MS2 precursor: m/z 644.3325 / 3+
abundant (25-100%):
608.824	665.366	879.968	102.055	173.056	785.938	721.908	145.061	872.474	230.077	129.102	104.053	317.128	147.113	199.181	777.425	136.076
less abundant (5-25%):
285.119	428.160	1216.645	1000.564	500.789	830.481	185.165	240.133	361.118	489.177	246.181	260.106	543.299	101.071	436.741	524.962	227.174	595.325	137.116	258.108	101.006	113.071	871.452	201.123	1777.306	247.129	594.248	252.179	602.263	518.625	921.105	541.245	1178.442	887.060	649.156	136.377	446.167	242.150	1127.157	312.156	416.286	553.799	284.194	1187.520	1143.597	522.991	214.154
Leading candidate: (+43.01)-EGMQLISEKPETEAVVK
Reliability: near certain
Elemental formula: C82H139N21O30S
Calculated mass: 1929.9717 Da
Error: +2.0 ppm
Share of listed intensity explained: 79%
Backbone bonds with an ion: 11 of 16
From protein: Spectrin beta chain, non-erythrocytic 1 (SPTBN1, Q01082)
Observed mass: 1929.976 Da
Residues whose order the peaks leave open: S7-E8, P10-E13, A14-V15
Peak assignments:
- imm Q, 101.071
- imm E, 102.055
- imm M, 104.053
- y(1)-H2O, 129.102
- a(1), 145.061
- y(1), 147.113
- b(1), 173.056
- int(LI-CO), 199.181
- int(IS), 201.123
- int(QL-CO), 214.154
- int(LI), 227.174
- b(2), 230.077
- int(QL), 242.150
- y(2), 246.181
- int(MQ), 260.106
- int(GMQ), 317.128
- b(3), 361.118
- y(4), 416.286
- y(8)^2, 436.741
- b(4), 489.177
- y(9)^2, 500.789
- b(5), 602.263
- y(11)^2, 608.824
- y(12)^2, 665.366
- y(13)^2, 721.908
- y(14)-NH3^2, 777.425
- y(14)^2, 785.938
- y(16)-NH3^2, 871.452
- y(8), 872.474
- y(16)^2, 879.968
- y(9), 1000.564
- y(11), 1216.645

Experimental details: Source organism: Homo sapiens. Sample conditions: material: cells; strain: 143B.TK- and its rho0 derivative (mixed); method: SILAC labelling, Q Exactive; silac mix: rho0 cells versus parental 143B.TK- cells. Digestion of the proteins employed trypsin. The fragmentation method was HCD.